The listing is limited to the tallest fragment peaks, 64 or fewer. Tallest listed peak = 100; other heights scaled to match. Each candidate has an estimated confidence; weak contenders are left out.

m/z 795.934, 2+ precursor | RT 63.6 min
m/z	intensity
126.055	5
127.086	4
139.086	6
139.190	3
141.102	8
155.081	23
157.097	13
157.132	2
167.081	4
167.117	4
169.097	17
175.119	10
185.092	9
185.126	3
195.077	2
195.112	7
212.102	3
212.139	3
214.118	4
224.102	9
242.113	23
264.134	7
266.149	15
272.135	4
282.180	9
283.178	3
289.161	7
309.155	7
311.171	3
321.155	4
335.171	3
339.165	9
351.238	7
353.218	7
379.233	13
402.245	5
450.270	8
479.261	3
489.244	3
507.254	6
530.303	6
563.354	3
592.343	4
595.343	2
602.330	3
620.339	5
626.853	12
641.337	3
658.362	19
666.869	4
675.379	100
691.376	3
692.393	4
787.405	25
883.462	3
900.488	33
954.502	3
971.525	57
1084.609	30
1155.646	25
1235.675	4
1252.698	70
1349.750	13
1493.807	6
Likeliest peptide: PGSPPALALEQQINR
Posterior probability: 99%
PTMs: none | Theoretical neutral mass: 1589.8526 Da | Matched intensity: 93% | Cleavages seen: 14 of 14 | Neutral mass: 1589.853 Da
Annotation: 127.086 is a2, 141.102 is PA-CO internal, 155.081 is b2, 157.097 is SP-CO internal, 157.132 is AL-CO internal, 167.081 is SP-H2O internal, 167.117 is PP-CO internal, 169.097 is PA internal, 175.119 is y1, 185.092 is SP internal, 185.126 is AL internal, 195.112 is PP internal, 214.118 is a3, 224.102 is b3-H2O, 242.113 is b3, 266.149 is PPA internal, 272.135 is y2-NH3, 282.180 is PAL internal, 289.161 is y2, 311.171 is a4, 321.155 is b4-H2O, 339.165 is b4, 353.218 is PALA internal, 379.233 is PPAL internal, 402.245 is y3, 450.270 is PPALA internal, 479.261 is a6, 489.244 is b6-H2O, 507.254 is b6, 530.303 is y4, 563.354 is PPALAL internal, 592.343 is a7, 595.343 is PALALE internal, 602.330 is b7-H2O, 620.339 is b7, 626.853 is y11^2, 641.337 is y5-NH3, 658.362 is y5, 666.869 is y12-NH3^2, 675.379 is y12^2, 691.376 is b8, 787.405 is y6, 883.462 is y7-NH3, 900.488 is y7, 954.502 is y8-NH3, 971.525 is y8, 1084.609 is y9, 1155.646 is y10, 1235.675 is y11-NH3, 1252.698 is y11, 1349.750 is y12, 1493.807 is y14

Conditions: Sample details: organism: Undaria pinnatifida; medium: Provasoli enriched seawater; extract: acid-extracted histones, in-gel trypsin digest; method: Orbitrap Astral, data-dependent acquisition. Cleavage enzyme: trypsin. Precursor fragmentation: HCD.